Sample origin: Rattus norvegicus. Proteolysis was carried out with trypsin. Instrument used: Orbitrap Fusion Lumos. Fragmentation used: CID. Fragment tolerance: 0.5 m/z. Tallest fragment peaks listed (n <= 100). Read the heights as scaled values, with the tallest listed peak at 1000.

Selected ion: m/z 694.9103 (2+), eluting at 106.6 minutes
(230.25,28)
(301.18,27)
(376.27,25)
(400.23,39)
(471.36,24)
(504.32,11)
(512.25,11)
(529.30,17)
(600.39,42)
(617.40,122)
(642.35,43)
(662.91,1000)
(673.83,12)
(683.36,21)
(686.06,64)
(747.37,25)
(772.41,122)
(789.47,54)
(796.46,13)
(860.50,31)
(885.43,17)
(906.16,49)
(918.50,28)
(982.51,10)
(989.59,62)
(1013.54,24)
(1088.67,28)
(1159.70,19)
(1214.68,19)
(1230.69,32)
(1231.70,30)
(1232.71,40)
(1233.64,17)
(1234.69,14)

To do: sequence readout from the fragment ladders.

The neutral mass calculated from the precursor m/z 694.9103 and charge 2+ is 1387.806 Da.

y-ion series, C-terminus onward, starting at 19.018 (water plus a proton):
y1 376.27: +357.25 = K(+229.16)
y2 504.32: +128.05 = Q
y3 617.40: +113.08 = L/I
y5 789.47: +172.07 = possibly A + T, or D + G
y6 918.50: +129.03 = E
y7 989.59: +71.09 = A
y8 1088.67: +99.08 = V
Gap from the last y ion to MH+: 300.14 = A with the terminal +229.16

b series from the N-terminal end, starting value H+ (1.007):
b1 301.18: +300.17 = A with the terminal +229.16
b2 400.23: +99.05 = V
b3 471.36: +71.13 = A
b ion 772.41: +301.05 = possibly D + W
b ion 885.43: +113.02 = L/I
b ion 1013.54: +128.11 = Q
The last b ion falls 357.26 short of MH+ minus water, which corresponds to K(+229.16)

The steps fix (+229.16)-AVAE[gap 172.07]LQK(+229.16), where a mass stands for residues that they leave open. I and L are not distinguished.

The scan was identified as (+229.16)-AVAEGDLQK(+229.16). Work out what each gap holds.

172.07 Da is GD, whose residues add up to 172.048.
Peptide mass: 1387.808 Da (calculated).

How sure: very high
Labelled peaks: b1 = 301.18 | y1 = 376.27 | b2 = 400.23 | b3 = 471.36 | y2 = 504.32 | y3 = 617.40 | parent-H2O²⁺ = 686.06 | b6 = 772.41 | y5 = 789.47 | b7 = 885.43 | y6 = 918.50 | y7 = 989.59 | b8 = 1013.54 | y8 = 1088.67